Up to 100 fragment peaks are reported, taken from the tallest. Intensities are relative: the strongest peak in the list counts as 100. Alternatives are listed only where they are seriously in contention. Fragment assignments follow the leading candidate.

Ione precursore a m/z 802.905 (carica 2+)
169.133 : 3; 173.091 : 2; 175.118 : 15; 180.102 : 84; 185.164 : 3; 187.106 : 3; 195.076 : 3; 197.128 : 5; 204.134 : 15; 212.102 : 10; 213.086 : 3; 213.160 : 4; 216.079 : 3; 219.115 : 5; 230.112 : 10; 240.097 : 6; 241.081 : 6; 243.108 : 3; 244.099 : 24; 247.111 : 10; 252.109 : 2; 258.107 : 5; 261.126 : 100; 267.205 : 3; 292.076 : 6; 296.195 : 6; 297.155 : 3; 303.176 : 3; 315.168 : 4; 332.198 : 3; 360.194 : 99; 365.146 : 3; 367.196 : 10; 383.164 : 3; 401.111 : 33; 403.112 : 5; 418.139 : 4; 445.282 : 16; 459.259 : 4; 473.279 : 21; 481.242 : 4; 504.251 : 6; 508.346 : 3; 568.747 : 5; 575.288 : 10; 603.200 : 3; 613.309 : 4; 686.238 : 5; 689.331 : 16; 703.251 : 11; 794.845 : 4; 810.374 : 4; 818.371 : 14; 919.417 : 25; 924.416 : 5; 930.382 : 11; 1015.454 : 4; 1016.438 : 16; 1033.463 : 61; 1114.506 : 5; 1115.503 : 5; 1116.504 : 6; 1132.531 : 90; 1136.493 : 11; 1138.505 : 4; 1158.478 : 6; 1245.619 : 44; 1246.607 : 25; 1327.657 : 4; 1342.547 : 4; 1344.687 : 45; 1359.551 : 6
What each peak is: 175.118 y1, 303.176 y2, 504.251 y4, 575.288 y5, 689.331 y6, 818.371 y7, 919.417 y8, 1033.463 y9, 1132.531 y10, 1245.619 y11, 1344.687 y12, 261.126 b2, 360.194 b3, 473.279 b4, 1015.454 y9-18, 1016.438 y9-17, 1115.503 y10-17, 1327.657 y12-17, 197.128 b2-64, 296.195 b3-64, 508.346 b5-64, 332.198 a3, 445.282 a4, 185.164 internal VI-28, 213.160 internal VI, 219.115 internal M(ox)V-28, 243.108 internal NQ, 247.111 internal M(ox)V, 297.155 internal VNT-18, 315.168 internal VNT, 459.259 internal M(ox)VIV, 1116.504 y10-17 isotope
Sequences that fit:
* LM(ox)VIVNTENASNQR (99%)
Explained intensity: 64% | Protein's organism: Ruegeria pomeroyi | Measured neutral mass: 1603.795 Da | Residues whose order the peaks leave open: L1-M2, S11-N12

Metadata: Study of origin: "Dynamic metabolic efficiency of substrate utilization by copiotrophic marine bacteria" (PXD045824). The study's record names Alteromonas macleodii and Ruegeria pomeroyi DSS-3. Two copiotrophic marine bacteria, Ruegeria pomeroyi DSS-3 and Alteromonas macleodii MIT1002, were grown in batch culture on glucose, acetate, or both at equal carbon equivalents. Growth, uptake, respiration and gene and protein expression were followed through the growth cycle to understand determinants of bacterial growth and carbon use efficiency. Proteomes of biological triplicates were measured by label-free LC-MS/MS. Sample details: strain: DSS-3; material: cells; medium: acetate. The enzyme used for digestion was trypsin. Data were collected on Orbitrap Fusion.